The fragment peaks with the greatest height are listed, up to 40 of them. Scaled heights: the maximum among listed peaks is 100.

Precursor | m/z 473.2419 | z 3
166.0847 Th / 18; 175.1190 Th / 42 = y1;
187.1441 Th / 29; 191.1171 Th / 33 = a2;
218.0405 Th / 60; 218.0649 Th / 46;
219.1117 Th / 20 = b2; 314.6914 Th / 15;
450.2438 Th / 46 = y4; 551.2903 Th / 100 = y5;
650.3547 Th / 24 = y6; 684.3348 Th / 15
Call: AFYGDTLVTGFAR
Confidence: fairly confident
Molecular formula: C66H96N16O19 | Theoretical neutral mass: 1416.7038 Da | Explained intensity: 59% | Bond coverage: 5 of 12 | Protein: Methylcrotonoyl-CoA carboxylase beta chain, mitochondrial (MCCC2, Q9HCC0) | Position in protein: 349-361 | Taxon: Homo sapiens | Order taken from the database: A1-F2, Y3-L7, G10-A12

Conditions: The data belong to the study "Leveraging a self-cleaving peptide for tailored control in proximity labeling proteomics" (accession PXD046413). Sample species: Homo sapiens. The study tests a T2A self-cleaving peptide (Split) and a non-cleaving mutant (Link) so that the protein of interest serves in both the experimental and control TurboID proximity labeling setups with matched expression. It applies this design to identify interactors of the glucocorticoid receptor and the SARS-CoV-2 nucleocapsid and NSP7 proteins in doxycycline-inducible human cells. Recorded for this sample: material: cells; extract: streptavidin pull-down of biotinylated proteins. Digest: trypsin. Note that the instrument was Q Exactive HF. Fragment peaks have been charge-reduced to 1+ wherever their charge could be determined.